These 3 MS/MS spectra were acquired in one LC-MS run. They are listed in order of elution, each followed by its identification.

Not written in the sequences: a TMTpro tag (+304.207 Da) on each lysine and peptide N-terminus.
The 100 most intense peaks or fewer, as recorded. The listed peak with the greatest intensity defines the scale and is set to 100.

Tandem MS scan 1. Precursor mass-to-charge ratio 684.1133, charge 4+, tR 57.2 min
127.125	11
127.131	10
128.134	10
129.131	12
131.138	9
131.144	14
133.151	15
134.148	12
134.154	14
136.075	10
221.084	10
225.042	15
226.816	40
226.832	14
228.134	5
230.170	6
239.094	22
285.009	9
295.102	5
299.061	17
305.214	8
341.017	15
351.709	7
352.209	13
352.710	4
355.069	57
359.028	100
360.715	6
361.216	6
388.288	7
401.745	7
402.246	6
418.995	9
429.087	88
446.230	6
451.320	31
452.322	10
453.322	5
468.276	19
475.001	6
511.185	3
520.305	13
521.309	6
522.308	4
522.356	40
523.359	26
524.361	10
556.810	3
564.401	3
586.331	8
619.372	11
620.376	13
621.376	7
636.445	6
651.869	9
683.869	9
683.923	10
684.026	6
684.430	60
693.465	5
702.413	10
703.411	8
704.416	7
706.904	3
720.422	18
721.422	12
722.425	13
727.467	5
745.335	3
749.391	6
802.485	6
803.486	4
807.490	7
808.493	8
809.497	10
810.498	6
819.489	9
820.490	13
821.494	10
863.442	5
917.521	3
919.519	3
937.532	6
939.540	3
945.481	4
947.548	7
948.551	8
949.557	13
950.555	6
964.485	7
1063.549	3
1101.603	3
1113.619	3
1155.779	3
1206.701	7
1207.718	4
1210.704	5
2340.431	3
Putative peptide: YPNETAKEEVTNYSVQPR (90%)
Explained intensity: 15%
What each peak is: 127.125 reporter | 127.131 reporter | 128.134 reporter | 129.131 reporter | 131.138 reporter | 131.144 reporter | 133.151 reporter | 134.148 reporter | 134.154 reporter | 136.075 imm. Y | 305.214 tag ion | 468.276 b1 | 586.331 y5 | 706.904 b7^2 | 749.391 y6 | 863.442 y7 | 964.485 y8 | 1063.549 y9

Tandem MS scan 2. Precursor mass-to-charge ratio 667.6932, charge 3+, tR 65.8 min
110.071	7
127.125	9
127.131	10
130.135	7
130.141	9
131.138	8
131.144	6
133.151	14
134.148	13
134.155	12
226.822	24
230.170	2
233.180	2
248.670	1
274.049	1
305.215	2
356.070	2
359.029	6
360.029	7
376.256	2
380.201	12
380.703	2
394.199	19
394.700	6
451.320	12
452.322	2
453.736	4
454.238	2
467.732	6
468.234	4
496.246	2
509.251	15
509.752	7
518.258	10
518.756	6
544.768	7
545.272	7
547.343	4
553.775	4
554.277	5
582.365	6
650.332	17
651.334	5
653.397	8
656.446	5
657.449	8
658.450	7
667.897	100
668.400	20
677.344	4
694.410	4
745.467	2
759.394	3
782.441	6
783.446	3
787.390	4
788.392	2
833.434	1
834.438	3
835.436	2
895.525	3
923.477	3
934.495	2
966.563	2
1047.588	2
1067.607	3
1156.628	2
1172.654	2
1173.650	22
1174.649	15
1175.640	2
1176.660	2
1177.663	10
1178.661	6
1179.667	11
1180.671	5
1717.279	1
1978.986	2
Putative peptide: TEDHFTALEAMK (99%)
Explained intensity: 46%
What each peak is: 110.071 imm. H | 127.125 reporter | 127.131 reporter | 130.135 reporter | 130.141 reporter | 131.138 reporter | 131.144 reporter | 133.151 reporter | 134.148 reporter | 134.155 reporter | 305.215 tag ion | 394.199 b4^2 | 394.700 b4^2+i | 451.320 y1 | 452.322 y1+i | 467.732 b5^2 | 468.234 b5^2+i | 509.251 b6-H2O^2 | 509.752 b6-H2O^2+i | 518.258 b6^2 | 518.756 b6^2+i | 544.768 b7-H2O^2 | 545.272 b7-H2O^2+i | 553.775 b7^2 | 554.277 b7^2+i | 582.365 y2 | 650.332 b3 | 651.334 b3+i | 653.397 y3 | 759.394 a4 | 782.441 y4 | 783.446 y4+i | 787.390 b4 | 788.392 b4+i | 895.525 y5 | 966.563 y6 | 1067.607 y7

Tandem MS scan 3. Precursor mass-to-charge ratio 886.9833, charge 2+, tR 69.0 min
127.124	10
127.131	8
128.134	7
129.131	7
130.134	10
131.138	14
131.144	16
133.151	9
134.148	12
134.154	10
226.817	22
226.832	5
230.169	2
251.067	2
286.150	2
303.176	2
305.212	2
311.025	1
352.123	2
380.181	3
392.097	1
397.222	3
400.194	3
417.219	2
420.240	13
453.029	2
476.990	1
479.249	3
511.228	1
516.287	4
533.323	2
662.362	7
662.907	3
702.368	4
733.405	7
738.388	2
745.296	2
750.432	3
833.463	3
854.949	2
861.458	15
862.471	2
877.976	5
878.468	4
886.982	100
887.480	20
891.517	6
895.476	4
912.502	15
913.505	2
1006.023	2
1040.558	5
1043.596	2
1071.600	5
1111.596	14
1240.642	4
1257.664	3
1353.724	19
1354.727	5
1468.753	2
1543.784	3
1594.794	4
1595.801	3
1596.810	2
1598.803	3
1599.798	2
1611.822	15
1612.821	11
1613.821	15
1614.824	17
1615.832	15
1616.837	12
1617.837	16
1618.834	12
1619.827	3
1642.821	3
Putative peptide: DLEAQPLWVNQR (99%)
Explained intensity: 64%
What each peak is: 127.124 reporter | 127.131 reporter | 128.134 reporter | 129.131 reporter | 130.134 reporter | 131.138 reporter | 131.144 reporter | 133.151 reporter | 134.148 reporter | 134.154 reporter | 286.150 y2-NH3 | 303.176 y2 | 305.212 tag ion | 397.222 internal-PLW | 400.194 y3-NH3 | 417.219 y3 | 420.240 b1 | 516.287 y4 | 533.323 b2 | 662.362 b3 | 702.368 y5 | 733.405 b4 | 738.388 internal-PLWVNQ | 833.463 a5 | 861.458 b5 | 877.976 parent-H2O^2 | 886.982 parent^2 | 887.480 parent^2+i | 895.476 y7-NH3 | 912.502 y7 | 913.505 y7+i | 1040.558 y8 | 1043.596 a7 | 1071.600 b7 | 1111.596 y9 | 1240.642 y10 | 1257.664 b8 | 1353.724 y11 | 1354.727 y11+i

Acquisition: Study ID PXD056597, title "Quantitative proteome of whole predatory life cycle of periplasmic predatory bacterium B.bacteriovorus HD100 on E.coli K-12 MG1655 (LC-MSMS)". The sample is from Bdellovibrio bacteriovorus HD100. Sample conditions: strain: HD100 and K-12 MG1655; material: cell pellet; genotype: wild type; medium: Ca/HEPES buffer. Digestion: trypsin. Data were collected on Orbitrap Fusion Lumos.